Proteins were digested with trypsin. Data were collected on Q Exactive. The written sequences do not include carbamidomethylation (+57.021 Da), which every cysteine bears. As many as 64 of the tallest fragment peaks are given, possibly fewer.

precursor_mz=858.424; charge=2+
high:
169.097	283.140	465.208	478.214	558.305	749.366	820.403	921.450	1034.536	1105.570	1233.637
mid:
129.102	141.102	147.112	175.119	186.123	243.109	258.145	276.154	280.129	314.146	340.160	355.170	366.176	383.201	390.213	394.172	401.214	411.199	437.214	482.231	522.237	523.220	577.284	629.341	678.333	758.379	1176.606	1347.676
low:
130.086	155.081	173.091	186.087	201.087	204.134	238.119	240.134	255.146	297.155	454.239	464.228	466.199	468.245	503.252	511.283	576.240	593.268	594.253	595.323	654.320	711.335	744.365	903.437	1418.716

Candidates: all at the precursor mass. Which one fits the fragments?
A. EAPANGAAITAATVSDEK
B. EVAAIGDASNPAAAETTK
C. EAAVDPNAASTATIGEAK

A

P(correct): 0.99
Fragment matches: 147.112 y1, 276.154 y2, 478.214 y4, 577.284 y5, 678.333 y6, 749.366 y7, 820.403 y8, 921.450 y9, 1034.536 y10, 1105.570 y11, 1176.606 y12, 1233.637 y13, 1347.676 y14, 1418.716 y15, 758.379 y16++, 201.087 b2, 129.102 y1-H2O, 130.086 y1-NH3, 258.145 y2-H2O, 903.437 y9-H2O, 280.129 b3-H2O, 465.208 b5-H2O, 522.237 b6-H2O, 523.220 b6-NH3, 593.268 b7-H2O, 594.253 b7-NH3, 173.091 a2, 141.102 int. AP-CO, 169.097 int. AP, 186.087 int. AN, 240.134 int. APA, 243.109 int. ANG, 283.140 int. PAN, 314.146 int. ANGA, 340.160 int. PANG, 411.199 int. PANGA, 482.231 int. PANGAA